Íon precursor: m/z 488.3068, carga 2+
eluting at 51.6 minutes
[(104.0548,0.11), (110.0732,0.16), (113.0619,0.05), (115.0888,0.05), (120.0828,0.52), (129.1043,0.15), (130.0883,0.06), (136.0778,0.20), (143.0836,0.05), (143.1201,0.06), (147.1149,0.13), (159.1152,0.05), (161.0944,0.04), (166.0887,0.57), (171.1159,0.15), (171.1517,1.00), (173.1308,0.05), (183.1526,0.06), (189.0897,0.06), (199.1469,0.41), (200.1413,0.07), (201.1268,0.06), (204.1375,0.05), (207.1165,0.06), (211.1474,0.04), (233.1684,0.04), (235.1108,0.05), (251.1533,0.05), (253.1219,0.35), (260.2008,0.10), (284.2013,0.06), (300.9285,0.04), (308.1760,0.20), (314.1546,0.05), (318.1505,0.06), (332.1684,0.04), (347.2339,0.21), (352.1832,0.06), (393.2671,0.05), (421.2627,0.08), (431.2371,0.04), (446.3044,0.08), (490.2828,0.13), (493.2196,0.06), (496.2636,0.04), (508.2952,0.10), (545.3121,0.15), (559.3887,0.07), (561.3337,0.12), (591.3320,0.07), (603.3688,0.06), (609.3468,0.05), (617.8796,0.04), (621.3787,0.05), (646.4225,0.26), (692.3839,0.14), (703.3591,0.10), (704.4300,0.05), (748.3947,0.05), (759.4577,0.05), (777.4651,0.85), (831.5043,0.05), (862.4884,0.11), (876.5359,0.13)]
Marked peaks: 147.1149: y1 | 260.2008: y2 | 347.2339: y3 | 446.3044: y4 | 559.3887: y5 | 646.4225: y6 | 777.4651: y7 | 876.5359: y8 | 199.1469: b2 | 129.1043: y1-18 | 130.0883: y1-17 | 759.4577: y7-18 | 171.1517: a2 | 173.1308: internal-SL-28 | 201.1268: internal-SL | 318.1505: internal-VMS | 332.1684: internal-MSL | 431.2371: internal-VMSL | 104.0548: imm M
Assignment: VVMSLVSLK, probability 0.99
Monoisotopic mass: 974.5834 Da; Error: +16.0 ppm; Matched intensity: 45%; Bonds covered: 8 of 8; Measured neutral mass: 974.599 Da; Order not fixed by the main ion series: none

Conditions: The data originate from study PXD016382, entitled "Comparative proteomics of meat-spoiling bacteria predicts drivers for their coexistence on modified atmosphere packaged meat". The sample: material: bacterial cells; medium: meat simulation medium; time: exponential growth phase. Digestion was done with trypsin. Mass spectrometer: Q Exactive HF-X. Fragmentation method: HCD.